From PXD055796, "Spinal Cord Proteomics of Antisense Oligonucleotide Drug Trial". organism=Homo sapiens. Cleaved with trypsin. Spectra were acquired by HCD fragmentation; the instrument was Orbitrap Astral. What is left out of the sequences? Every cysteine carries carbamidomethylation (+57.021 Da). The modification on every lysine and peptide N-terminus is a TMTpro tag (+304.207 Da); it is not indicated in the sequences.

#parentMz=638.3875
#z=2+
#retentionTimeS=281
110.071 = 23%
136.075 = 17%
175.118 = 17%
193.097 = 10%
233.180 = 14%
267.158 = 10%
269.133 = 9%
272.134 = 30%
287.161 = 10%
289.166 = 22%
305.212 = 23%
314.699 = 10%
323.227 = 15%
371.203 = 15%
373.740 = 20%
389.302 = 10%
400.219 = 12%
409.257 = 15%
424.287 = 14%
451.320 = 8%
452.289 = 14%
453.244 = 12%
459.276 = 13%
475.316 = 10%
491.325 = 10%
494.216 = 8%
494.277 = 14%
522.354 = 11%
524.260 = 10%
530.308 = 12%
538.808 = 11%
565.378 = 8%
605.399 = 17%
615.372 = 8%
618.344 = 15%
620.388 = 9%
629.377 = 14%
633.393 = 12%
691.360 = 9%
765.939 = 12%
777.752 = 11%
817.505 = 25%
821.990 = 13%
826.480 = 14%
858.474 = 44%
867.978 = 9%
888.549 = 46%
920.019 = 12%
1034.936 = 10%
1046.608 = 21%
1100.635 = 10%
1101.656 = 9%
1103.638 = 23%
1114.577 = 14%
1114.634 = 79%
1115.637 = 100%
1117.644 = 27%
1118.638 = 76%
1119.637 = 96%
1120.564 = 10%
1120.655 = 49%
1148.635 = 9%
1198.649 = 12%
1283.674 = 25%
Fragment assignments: y1 +R at 175.118; y2 +N at 289.166; y4 +AV at 459.276; y5 +A at 530.308; y8 +SQL at 858.474; b3 +ISQ at 633.393; b5 +LA at 817.505; b6 +A at 888.549; b8 +VN at 1101.656; y2-NH3 at 272.134; y3-NH3 at 371.203; b3-H2O at 615.372; a3 at 605.399; parent-H2O++ at 629.377; int SQLA at 400.219; cleaved tag at 305.212
Call: ISQLAAVNR
Confidence in the match: near certain
Modified residues: only the fixed ones
Calculated mass: 1274.7631 Da
Mass error: -2.1 ppm
Intensity explained: 25%
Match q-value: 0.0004
Stretches of unproven order: S2-Q3